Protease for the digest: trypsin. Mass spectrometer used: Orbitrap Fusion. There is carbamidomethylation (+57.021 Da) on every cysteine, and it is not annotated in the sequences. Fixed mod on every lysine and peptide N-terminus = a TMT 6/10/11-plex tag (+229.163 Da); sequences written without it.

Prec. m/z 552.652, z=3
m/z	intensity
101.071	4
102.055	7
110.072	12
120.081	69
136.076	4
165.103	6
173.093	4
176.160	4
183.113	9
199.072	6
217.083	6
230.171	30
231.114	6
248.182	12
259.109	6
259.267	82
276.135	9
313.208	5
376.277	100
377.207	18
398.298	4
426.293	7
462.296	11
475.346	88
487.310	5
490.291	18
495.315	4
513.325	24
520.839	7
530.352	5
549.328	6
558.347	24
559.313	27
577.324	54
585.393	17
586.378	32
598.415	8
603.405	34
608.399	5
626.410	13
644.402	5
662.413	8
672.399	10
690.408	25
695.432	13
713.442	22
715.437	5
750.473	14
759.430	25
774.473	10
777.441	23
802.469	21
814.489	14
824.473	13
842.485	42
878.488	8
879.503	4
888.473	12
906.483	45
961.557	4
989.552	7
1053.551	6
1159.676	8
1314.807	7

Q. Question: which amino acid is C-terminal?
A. Lysine, symbol K.

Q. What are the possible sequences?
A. M(ox)ISISEFQVK
Match probability: 0.99

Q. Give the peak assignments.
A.
376.277 y1
475.346 y2
603.405 y3
750.473 y4
377.207 b1
490.291 b2
577.324 b3
690.408 b4
777.441 b5
906.483 b6
1053.551 b7
585.393 y3-H2O
586.378 y3-NH3
426.293 b2-CH4SO
513.325 b3-CH4SO
559.313 b3-H2O
626.410 b4-CH4SO
672.399 b4-H2O
713.442 b5-CH4SO
759.430 b5-H2O
842.485 b6-CH4SO
888.473 b6-H2O
989.552 b7-CH4SO
462.296 a2
549.328 a3
662.413 a4
878.488 a6
199.072 int SE-H2O
217.083 int SE
276.135 int FQ
101.071 imm(Q)
102.055 imm(E)
120.081 imm(F)
230.171 intact tag